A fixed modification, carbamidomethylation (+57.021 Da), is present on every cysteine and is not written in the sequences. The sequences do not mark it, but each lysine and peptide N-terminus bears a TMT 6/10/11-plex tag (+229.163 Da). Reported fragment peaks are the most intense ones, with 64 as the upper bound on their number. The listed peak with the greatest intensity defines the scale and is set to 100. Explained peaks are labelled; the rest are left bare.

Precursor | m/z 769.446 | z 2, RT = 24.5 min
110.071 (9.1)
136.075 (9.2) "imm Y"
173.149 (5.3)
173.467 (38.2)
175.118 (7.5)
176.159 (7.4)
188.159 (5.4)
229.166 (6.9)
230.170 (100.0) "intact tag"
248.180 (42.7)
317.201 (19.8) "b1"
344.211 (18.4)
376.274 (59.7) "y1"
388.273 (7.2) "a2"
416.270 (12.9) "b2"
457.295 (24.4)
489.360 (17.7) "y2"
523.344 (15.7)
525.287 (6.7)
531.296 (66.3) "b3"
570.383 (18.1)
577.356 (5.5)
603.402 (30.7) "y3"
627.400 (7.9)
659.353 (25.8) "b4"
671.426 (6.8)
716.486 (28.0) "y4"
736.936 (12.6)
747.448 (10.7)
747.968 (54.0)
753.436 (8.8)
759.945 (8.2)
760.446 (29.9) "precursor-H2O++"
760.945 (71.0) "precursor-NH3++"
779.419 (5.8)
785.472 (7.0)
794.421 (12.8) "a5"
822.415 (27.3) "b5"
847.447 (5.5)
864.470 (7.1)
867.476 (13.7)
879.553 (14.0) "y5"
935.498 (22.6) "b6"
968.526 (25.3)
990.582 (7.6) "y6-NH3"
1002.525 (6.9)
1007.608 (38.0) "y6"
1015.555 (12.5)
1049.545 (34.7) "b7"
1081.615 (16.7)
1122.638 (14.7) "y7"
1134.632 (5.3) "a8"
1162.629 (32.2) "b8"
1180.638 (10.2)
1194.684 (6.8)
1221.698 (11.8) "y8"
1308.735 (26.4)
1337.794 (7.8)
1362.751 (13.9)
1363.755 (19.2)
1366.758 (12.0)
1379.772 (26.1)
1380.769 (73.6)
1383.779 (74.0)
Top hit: SVDQYLNIK (high)
Chemical formula: C64[13C]8H118N14[15N]2O20
Theoretical neutral mass: 1536.8917 Da
Intensity explained: 50%
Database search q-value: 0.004
From protein: LSM complex subunit LSm2 (CTHT_0003570, G0RZN3)
Location: 31-39
Protein's organism: Chaetomium thermophilum
Observed mass: 1536.877 Da
Order not shown by the fragments: none
Probable second peptide in the scan: NLLTNTEFK [z=2] - b2 457.295, y2 523.344, b3 570.383, b4 671.426, y4 753.436, b5 785.472, y5 867.476, y6 968.526, b7 1015.555, y8 1194.684

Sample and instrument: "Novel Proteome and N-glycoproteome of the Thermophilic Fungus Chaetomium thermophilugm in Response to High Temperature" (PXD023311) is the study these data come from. The sample under study is from Thermochaetoides thermophila. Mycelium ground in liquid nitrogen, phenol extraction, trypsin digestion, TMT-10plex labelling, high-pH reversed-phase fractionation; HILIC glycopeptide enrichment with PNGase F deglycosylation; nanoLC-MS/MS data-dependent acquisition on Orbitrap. Experimental condition: strain: CGMCC 3.17990; material: mycelium; medium: CCM medium; time: 3 days growth; temperature: 30, 50 and 55 °C mixed in one TMT set; fraction: 13. Peptides were generated by digestion with trypsin. Instrument = Q Exactive Plus; fragmentation = HCD.